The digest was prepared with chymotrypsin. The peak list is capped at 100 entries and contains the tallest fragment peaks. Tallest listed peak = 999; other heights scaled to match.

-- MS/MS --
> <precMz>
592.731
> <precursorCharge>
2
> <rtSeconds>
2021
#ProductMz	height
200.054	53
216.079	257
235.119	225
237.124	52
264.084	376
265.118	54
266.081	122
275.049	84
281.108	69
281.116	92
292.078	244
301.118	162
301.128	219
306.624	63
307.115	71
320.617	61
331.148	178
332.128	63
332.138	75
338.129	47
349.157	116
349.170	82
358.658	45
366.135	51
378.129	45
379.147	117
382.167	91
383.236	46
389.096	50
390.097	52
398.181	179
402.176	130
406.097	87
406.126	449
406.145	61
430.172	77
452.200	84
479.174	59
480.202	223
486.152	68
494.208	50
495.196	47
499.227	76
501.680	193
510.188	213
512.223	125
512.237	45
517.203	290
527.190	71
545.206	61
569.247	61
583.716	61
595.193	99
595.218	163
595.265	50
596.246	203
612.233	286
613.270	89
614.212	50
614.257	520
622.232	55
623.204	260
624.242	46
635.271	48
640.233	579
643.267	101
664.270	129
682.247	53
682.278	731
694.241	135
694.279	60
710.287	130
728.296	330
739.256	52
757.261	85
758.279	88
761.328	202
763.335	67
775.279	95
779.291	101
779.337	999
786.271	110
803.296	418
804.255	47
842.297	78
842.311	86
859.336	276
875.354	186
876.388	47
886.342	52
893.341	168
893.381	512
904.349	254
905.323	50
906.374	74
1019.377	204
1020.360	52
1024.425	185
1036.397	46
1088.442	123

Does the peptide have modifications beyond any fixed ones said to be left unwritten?
Yep: carbamidomethylation on C1.

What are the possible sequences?
C[Carbamidomethyl]MNPHYTDF [99%]

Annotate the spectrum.
281.116 -> y2, 382.167 -> y3, 682.278 -> y5, 779.337 -> y6, 893.381 -> y7, 1024.425 -> y8, 292.078 -> b2, 406.126 -> b3, 640.233 -> b5, 320.617 -> b5^2, 803.296 -> b6, 904.349 -> b7, 1019.377 -> b8, 510.188 -> b8^2, 664.270 -> y5-H2O, 761.328 -> y6-H2O, 875.354 -> y7-H2O, 389.096 -> b3-NH3, 486.152 -> b4-NH3, 622.232 -> b5-H2O, 623.204 -> b5-NH3, 786.271 -> b6-NH3, 886.342 -> b7-H2O, 501.680 -> b8-NH3^2, 264.084 -> a2, 378.129 -> a3, 583.716 -> prec-H2O^2, 235.119 -> internal-PH, 237.124 -> internal-YT-CO, 265.118 -> internal-YT, 301.128 -> internal-HY, 398.181 -> internal-PHY, 402.176 -> internal-HYT, 480.202 -> internal-MNPH, 499.227 -> internal-PHYT, 512.223 -> internal-NPHY, 517.203 -> internal-HYTD, 614.257 -> internal-PHYTD

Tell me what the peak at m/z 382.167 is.
The ion observed at m/z 382.167 is y3. It represents the last 3 residues (TDF), charge 1+.